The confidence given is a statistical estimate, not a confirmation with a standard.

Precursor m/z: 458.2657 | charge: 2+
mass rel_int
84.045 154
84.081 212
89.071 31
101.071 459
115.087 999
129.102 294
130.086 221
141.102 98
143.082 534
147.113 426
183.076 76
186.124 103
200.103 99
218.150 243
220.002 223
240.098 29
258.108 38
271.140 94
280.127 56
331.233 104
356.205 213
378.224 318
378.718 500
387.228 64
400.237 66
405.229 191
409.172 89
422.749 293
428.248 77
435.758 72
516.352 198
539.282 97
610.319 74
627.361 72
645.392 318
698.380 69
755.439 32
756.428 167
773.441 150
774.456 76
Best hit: AAQEK[+57.0215]IAK
Certainty: highly likely, 90%
Runners-up: none found
Modified residues: carbamidomethylation on K5 | Calculated monoisotopic mass: 914.5185 Da | Error: -1.8 ppm | Share of listed intensity explained: 80% | Backbone bonds with an ion: 7 of 7 | Measured neutral mass: 914.517 Da | Residues the ladder does not order: none
Assigned peaks: y1 (147.113), y2 (218.150), y3 (331.233), y4 (516.352), y5 (645.392), y6 (773.441), y6++ (387.228), y7++ (422.749), b2 (143.082), b3 (271.140), b6 (698.380), y1-H2O (129.102), y1-NH3 (130.086), y6-H2O (755.439), y6-NH3 (756.428), y6-H2O++ (378.224), y6-NH3++ (378.718), a2 (115.087), internal AQ (200.103), internal QE-H2O (240.098), internal QE (258.108), internal EK[+57.0215]I (428.248), immonium E-H2O (84.045), immonium K-NH3 (84.081), immonium Q (101.071)

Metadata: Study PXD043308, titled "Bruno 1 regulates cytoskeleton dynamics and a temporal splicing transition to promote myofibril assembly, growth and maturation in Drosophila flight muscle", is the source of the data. The sample derives from Drosophila melanogaster. Sample conditions: material: flight muscle. Enzymatic digestion was performed using trypsin. The measurements used Q Exactive HF as the mass spectrometer and HCD for fragmentation.